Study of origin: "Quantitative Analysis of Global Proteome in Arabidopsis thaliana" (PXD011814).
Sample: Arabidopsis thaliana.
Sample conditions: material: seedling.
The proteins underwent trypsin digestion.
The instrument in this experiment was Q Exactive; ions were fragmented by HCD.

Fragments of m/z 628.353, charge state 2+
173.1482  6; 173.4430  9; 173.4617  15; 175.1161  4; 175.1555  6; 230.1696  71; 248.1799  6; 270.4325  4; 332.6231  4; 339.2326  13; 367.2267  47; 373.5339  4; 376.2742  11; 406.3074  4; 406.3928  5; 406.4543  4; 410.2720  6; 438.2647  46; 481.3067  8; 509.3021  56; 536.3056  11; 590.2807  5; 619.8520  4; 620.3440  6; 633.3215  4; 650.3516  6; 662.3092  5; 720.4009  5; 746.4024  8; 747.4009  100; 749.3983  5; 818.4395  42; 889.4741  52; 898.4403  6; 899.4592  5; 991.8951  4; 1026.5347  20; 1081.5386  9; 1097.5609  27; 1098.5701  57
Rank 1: (tmt)-HAAPNC(cam)K(tmt)
Probability correct: 99%
PTMs: a TMT 6/10/11-plex tag on the N-terminus, carbamidomethylation on C6 and a TMT 6/10/11-plex tag on K7
Monoisotopic mass: 1254.6909 Da
Share of listed intensity explained: 68%
Fragment ions:
y1 376.2742
y2 536.3056
y3 650.3516
y4 747.4009
y5 818.4395
y6 889.4741
b1 367.2267
b2 438.2647
b3 509.3021
b5 720.4009
y3-NH3 633.3215
a1 339.2326
a2 410.2720
a3 481.3067
tag ion 230.1696